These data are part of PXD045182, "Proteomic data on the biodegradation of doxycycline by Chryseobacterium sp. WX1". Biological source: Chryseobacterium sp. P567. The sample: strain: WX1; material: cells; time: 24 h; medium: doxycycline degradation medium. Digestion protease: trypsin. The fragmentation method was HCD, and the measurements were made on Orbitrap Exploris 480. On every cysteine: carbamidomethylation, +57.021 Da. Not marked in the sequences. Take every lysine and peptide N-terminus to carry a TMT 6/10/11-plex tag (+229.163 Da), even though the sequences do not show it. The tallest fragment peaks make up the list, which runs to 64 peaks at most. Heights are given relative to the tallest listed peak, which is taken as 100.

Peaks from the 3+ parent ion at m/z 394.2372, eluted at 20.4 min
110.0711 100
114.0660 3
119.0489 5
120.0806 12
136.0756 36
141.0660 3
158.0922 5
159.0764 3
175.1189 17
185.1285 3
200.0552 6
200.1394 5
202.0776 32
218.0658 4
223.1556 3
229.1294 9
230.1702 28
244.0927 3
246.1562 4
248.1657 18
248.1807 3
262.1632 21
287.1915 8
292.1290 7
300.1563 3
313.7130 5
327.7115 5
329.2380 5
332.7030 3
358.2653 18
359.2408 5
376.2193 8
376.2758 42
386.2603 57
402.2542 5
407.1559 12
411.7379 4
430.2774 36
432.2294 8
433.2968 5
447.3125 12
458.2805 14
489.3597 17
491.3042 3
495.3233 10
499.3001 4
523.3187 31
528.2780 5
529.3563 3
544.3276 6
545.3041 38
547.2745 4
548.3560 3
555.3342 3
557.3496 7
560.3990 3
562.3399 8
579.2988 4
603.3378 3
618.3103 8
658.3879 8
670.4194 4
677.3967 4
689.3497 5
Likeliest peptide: GVHLDAIAR - confident, 99%
Modifications: only the fixed ones | Calculated monoisotopic mass: 1179.6927 Da | Mass error: -2.5 ppm | Bonds covered: 8 of 8 | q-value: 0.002 | Neutral mass: 1179.690 Da | Residues whose order the peaks leave open: none
Annotation:
- imm. H, 110.0711
- b2, 386.2603
- y5, 545.3041
- y4, 430.2774
- b3, 523.3187
- intact tag, 230.1702
- b3 2+, 262.1632
- a2, 358.2653
- y1, 175.1189
- a3, 495.3233
- y2-NH3, 229.1294
- b1, 287.1915
- y6, 658.3879
- b5 2+, 376.2193
- y3, 359.2408
- y1-NH3, 158.0922
- y5-NH3, 528.2780
- y2, 246.1562
- b6 2+, 411.7379
- internal AI, 185.1285
- internal LDA, 300.1563